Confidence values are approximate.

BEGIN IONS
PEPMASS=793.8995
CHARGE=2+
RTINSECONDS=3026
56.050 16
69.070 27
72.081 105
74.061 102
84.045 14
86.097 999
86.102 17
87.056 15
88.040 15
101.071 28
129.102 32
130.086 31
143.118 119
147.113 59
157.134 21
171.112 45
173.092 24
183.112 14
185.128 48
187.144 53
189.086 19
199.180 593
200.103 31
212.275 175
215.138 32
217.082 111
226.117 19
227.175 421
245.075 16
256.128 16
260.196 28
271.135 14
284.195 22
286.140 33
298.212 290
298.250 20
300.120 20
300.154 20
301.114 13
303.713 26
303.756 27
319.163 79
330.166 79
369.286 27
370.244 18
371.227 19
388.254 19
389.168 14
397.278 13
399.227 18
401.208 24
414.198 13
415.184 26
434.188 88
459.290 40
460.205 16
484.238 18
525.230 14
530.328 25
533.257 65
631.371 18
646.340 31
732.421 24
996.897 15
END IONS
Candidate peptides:
  LIAVDENGEIVDGDK [99%]
Calculated mass: 1585.7835 Da
Error: +0.6 ppm
Intensity explained: 76%
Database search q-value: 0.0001
Protein: Phosphoglucosamine mutase (glmM, A0A3F3H258)
Organism: Fructobacillus tropaeoli
Order not fixed by the main ion series: D5-E9, G13-D14
Marked peaks: 86.097 is immonium L/I, 199.180 is a2+, 227.175 is b2+, 298.212 is b3+, 143.118 is internal AV-CO, 217.082 is internal DE-CO, 72.081 is immonium V, 434.188 is y4+, 319.163 is y3+, 533.257 is y5+, 147.113 is y1+, 185.128 is internal IA, 171.112 is internal AV, 286.140 is internal AVD, 129.102 is y1-H2O+, 130.086 is y1-NH3+, 646.340 is y6+, 369.286 is a4+, 415.184 is internal AVDE, 284.195 is internal IAV, 157.134 is internal IA-CO, 300.154 is internal GEI, 399.227 is internal IAVD, 245.075 is internal DE, 87.056 is immonium N, 88.040 is immonium D, 84.045 is immonium E-H2O, 301.114 is internal ENG, 397.278 is b4+, 414.198 is internal NGEI

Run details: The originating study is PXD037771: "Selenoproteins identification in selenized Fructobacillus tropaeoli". The sample material stems from Fructobacillus tropaeoli. Sample conditions: strain: CRL 2034; material: cell-free extract; medium: MRSf; time: 24 h growth; extract: size-exclusion chromatography selenium peak fraction, trypsin digest. Digested with trypsin. Precursors were fragmented using HCD; instrument: Q Exactive HF.